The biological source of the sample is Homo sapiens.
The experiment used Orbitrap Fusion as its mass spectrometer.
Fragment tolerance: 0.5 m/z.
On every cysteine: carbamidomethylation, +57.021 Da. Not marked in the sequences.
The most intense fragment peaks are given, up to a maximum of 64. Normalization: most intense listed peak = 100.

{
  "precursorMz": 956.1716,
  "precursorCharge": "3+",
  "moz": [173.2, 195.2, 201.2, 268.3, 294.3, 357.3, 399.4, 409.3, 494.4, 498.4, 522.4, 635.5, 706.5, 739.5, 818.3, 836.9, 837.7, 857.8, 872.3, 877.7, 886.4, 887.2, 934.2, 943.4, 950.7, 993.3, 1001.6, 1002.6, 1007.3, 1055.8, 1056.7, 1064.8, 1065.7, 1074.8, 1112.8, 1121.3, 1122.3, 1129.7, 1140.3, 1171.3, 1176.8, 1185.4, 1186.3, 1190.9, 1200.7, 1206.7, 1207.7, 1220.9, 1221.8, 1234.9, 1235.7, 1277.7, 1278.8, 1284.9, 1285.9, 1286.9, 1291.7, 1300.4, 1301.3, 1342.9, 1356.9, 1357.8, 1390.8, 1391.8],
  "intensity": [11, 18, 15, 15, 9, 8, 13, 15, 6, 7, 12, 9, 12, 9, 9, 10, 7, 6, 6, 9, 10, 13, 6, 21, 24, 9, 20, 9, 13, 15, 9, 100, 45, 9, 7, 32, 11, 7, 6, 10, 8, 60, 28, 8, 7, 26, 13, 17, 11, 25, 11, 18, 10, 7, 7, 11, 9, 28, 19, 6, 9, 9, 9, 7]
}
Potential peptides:
* EVADEVTR[Label:13C(6)15N(4)]PR[Label:13C(6)15N(4)]PSGEEVLQDIQVMLK[Label:13C(6)15N(2)] | 0.98
Modified residues: a heavy SILAC label on R8, a heavy SILAC label on R10 and a heavy SILAC label on K25 | Formula: C103[13C]18H204N24[15N]10O42S | Matched intensity: 43%
Interpreted peaks: 201.2 [a2] | 268.3 [y2] | 399.4 [y3] | 498.4 [y4] | 739.5 [y6] | 818.3 [y21+++] | 836.9 [b15++] | 877.7 [b16-H2O++] | 886.4 [b16++] | 934.2 [b17-H2O++] | 943.4 [b17++] | 1007.3 [b18++] | 1055.8 [b19-H2O++] | 1064.8 [b19++] | 1121.3 [b20++] | 1185.4 [b21++] | 1234.9 [b22++] | 1300.4 [b23++] | 1356.9 [b24++]